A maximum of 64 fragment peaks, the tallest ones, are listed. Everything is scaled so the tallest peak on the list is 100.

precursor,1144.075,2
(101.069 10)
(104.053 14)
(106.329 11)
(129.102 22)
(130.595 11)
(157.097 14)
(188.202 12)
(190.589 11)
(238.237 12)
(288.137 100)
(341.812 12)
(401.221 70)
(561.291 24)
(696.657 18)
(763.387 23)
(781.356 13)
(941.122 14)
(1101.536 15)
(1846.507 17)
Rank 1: [+43.0058]-IMLFTGGPPTQGPGMVVGDELK [0.40] or something unlisted [0.60]
Explained peaks: 288.137: b2; 401.221: b3; 561.291: y5; 763.387: b7; 129.102: a1; 157.097: b1; 104.053: immonium M

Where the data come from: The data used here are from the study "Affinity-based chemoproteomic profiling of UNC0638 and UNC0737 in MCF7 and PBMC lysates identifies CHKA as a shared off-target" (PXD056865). The specimen is from Homo sapiens. Conditions of this sample: strain: MCF7; material: whole cell lysate; extract: affinity pull-down on immobilised UNC0965 (biotinylated UNC0638). enzyme=trypsin. Data were collected on Q Exactive. The software merged each recognised isotope cluster into one peak at charge 1.